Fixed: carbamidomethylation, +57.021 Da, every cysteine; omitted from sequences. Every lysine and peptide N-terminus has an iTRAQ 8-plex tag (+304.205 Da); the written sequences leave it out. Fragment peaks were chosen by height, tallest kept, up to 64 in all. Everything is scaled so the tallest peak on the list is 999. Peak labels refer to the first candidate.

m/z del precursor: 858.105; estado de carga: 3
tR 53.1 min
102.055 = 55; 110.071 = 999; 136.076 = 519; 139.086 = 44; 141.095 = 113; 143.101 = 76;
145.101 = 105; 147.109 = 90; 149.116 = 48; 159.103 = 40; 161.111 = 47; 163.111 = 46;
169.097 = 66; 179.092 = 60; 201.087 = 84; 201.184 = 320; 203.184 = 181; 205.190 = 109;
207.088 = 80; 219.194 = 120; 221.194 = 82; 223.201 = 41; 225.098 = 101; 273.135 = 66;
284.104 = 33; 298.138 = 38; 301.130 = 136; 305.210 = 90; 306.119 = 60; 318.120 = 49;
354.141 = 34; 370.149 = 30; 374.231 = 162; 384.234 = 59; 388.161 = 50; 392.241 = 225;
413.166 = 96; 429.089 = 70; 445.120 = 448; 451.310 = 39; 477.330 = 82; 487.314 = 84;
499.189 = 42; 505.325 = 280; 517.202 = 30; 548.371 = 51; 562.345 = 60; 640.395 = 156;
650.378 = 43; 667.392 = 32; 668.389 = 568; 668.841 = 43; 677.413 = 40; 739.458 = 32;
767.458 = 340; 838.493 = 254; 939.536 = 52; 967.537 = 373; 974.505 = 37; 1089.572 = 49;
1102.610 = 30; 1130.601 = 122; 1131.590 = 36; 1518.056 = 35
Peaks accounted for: 548.371 = y2 +KP; 677.413 = y3 +E; 1089.572 = y7; 392.241 = b1 +S; 505.325 = b2 +L; 668.389 = b3 +Y; 767.458 = b4 +V; 838.493 = b5 +A; 967.537 = b6 +E; 1130.601 = b7 +Y; 974.505 = y6-18; 487.314 = b2-18; 650.378 = b3-18; 668.841 = b9-18^2; 477.330 = a2; 640.395 = a3; 739.458 = a4; 939.536 = a6; 1102.610 = a7; 169.097 = int. PA; 201.087 = int. AE; 207.088 = int. HS-18; 225.098 = int. HS; 273.135 = int. YH-28; 298.138 = int. EPA; 301.130 = int. YH; 354.141 = int. HSE; 370.149 = int. YHS-18; 388.161 = int. YHS; 413.166 = int. PAED; 517.202 = int. EYHS; 562.345 = int. EK; 102.055 = immonium E; 110.071 = immonium H; 136.076 = immonium Y; 305.210 = tag ion; 1131.590 = b7 isotope
Putative peptide: SLYVAEYHSEPAEDEKP - firm
PTMs: only the fixed ones; Theoretical neutral mass: 2571.2954 Da; Backbone bonds with an ion: 10 of 16; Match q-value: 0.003; Protein: Probable ATP-dependent RNA helicase DDX6 (Ddx6, D3ZD73); Protein positions: 467-483; Precursor neutral mass: 2571.293 Da

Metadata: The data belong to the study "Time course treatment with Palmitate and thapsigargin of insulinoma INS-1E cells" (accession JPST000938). Species of origin: Rattus rattus. Recorded for this sample: material: INS-1E insulinoma cells; strain: INS-1E. Digestion enzyme: trypsin. Acquired on LTQ Orbitrap Velos with HCD.